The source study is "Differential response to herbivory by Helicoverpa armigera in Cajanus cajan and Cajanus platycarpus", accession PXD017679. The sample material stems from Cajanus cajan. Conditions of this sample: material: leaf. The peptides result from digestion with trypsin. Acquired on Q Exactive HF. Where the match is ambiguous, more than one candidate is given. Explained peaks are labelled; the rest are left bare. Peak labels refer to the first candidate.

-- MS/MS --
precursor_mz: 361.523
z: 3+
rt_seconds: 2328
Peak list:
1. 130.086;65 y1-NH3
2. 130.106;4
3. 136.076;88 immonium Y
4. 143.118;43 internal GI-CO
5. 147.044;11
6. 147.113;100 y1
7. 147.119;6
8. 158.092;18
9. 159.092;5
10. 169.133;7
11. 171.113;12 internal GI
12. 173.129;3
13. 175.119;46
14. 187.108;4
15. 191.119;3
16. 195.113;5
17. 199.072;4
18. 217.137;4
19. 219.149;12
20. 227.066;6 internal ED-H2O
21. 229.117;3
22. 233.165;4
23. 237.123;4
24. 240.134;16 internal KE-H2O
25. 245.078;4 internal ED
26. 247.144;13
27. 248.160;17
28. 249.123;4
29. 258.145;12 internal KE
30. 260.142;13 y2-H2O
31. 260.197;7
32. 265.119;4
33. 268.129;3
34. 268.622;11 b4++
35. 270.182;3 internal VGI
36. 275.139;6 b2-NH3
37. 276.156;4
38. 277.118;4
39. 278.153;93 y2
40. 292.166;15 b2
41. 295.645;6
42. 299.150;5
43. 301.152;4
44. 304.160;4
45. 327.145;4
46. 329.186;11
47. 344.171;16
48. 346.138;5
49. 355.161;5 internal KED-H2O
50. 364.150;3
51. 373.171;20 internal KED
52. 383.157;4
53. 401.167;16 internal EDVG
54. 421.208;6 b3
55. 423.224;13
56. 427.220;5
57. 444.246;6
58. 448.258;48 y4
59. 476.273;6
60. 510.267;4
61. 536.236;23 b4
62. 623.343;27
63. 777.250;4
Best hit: YKEDVGIMK
Assignment confidence: 99%
Formula: C48H79N11O15S
Bonds covered: 6 of 8